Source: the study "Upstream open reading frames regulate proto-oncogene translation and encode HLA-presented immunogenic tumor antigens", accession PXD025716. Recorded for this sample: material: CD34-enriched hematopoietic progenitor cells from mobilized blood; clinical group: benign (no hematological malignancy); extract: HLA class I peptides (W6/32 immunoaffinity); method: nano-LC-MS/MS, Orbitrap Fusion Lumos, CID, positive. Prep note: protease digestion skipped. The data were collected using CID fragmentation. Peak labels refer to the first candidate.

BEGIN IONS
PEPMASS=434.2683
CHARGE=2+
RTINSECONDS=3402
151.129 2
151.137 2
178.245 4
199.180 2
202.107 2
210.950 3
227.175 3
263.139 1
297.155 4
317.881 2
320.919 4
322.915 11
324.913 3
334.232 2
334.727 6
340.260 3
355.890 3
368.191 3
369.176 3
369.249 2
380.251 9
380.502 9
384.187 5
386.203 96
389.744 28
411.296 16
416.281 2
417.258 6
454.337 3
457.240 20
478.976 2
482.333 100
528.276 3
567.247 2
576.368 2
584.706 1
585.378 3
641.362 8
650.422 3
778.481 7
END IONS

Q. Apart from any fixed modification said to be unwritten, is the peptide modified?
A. None to report.

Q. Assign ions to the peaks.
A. y4 (386.203) | y5 +A (457.240) | y6 +A (528.276) | y7 +L (641.362) | b2 +LL (227.175) | b3 +L (340.260) | b4 +A (411.296) | b5 +A (482.333) | b7 +PA (650.422) | b8 +Q (778.481) | y4-H2O (368.191) | y4-NH3 (369.176) | a2 (199.180) | a5 (454.337) | internal PAQ (297.155) | internal LLAA (369.249)

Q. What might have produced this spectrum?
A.
#1 LLLAAPAQA (confidence 0.99)

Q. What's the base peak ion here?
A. Peak m/z 482.333 -> b5: the first 5 residues (LLLAA), charge 1+.

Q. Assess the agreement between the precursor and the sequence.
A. -0.6 ppm, based on a calculated m/z of 434.2686.

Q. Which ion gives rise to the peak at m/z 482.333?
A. The ion observed at m/z 482.333 is b5. It represents the first 5 residues (LLLAA), charge 1+.